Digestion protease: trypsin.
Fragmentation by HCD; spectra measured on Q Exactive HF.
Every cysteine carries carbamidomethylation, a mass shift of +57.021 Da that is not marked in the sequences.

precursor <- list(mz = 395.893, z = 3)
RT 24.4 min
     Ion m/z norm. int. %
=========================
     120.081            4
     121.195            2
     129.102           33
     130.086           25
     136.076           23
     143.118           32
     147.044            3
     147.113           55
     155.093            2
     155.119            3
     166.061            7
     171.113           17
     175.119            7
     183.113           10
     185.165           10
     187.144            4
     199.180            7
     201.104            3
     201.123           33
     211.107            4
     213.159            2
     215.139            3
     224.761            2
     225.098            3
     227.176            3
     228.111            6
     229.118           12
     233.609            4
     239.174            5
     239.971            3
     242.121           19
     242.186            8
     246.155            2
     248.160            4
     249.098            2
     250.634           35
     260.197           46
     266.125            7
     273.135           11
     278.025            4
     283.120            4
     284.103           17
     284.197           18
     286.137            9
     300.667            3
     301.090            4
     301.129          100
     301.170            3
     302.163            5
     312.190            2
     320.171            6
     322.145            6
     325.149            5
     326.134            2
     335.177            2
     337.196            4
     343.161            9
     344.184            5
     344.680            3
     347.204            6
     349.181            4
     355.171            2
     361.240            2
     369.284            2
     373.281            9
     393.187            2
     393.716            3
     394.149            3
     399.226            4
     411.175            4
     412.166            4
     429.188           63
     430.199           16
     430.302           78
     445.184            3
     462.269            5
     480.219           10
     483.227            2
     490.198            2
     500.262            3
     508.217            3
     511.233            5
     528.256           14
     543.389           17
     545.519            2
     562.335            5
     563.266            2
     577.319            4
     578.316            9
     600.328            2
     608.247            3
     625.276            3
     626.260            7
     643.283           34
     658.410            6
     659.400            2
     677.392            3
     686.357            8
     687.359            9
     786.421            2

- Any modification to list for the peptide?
  No modification to report.

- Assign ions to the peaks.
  {"y1 +K": 147.113, "y2 +I": 260.197, "y3 +L": 373.281, "y3^2+": 187.144, "y4 +G": 430.302, "y5 +I": 543.389, "y6 +D": 658.410, "b2 +YH": 301.129, "b3 +Q": 429.188, "b4 +V": 528.256, "b5 +D": 643.283, "b5^2+": 322.145, "y1-H2O": 129.102, "y1-NH3": 130.086, "y2-H2O": 242.186, "b2-H2O": 283.120, "b3-H2O": 411.175, "b3-NH3": 412.166, "b4-NH3": 511.233, "b5-H2O": 625.276, "b5-NH3": 626.260, "a2": 273.135, "a4": 500.262, "IG-CO internal": 143.118, "IG internal": 171.113, "LI-CO internal": 199.180, "DI-CO internal": 201.123, "LI internal": 227.176, "DI internal": 229.118, "HQ internal": 266.125, "IGL internal": 284.197, "DIG internal": 286.137, "QVD internal": 343.161, "DIGL internal": 399.226, "HQVD internal": 480.219, "immonium Y": 136.076}

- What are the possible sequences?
  1) YHQVDIGLIK, probability 99%

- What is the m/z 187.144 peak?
  The signal at m/z 187.144 is annotated y3^2+: the last 3 residues (LIK), charge 2+.

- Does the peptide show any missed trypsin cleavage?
  It has none.

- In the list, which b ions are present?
  b2, b3, b4 and b5.